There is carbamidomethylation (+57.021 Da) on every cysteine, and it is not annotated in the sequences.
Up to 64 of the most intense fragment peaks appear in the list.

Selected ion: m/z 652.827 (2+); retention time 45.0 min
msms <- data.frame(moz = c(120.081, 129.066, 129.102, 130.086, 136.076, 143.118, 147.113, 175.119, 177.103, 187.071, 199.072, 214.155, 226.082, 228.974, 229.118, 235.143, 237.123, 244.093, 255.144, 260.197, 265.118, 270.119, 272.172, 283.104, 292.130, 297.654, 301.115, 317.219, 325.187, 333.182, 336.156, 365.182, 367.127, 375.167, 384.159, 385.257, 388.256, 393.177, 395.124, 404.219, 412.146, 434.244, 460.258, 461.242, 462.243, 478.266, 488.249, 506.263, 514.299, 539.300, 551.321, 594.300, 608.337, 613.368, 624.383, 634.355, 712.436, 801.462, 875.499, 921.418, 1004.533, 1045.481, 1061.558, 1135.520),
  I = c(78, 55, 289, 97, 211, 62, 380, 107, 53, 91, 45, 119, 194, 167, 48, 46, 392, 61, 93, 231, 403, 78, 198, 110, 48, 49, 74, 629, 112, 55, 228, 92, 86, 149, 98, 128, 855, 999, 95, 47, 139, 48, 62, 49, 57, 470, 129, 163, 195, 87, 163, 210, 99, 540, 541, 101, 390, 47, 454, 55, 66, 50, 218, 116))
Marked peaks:
- 175.12: y1
- 272.17: y2
- 385.26: y3
- 514.30: y4
- 613.37: y5
- 712.44: y6
- 875.50: y7
- 1004.53: y8
- 1061.56: y9
- 244.09: b2
- 301.12: b3
- 255.14: y2-NH3
- 226.08: b2-H2O
- 283.10: b3-H2O
- 412.15: b4-H2O
- 136.08: imm(Y)
Top hit: ENGEYVVEIPR
P(correct): 99%
Backbone bonds with an ion: 9 of 10; Neutral mass: 1303.639 Da; Residues the ladder does not order: E1-N2

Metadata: Sample details: organism: Metallosphaera javensis; material: whole cells; treatment: none (host monoculture). For digestion, trypsin was used. The instrument in this experiment was Orbitrap Exploris 480; ions were fragmented by HCD.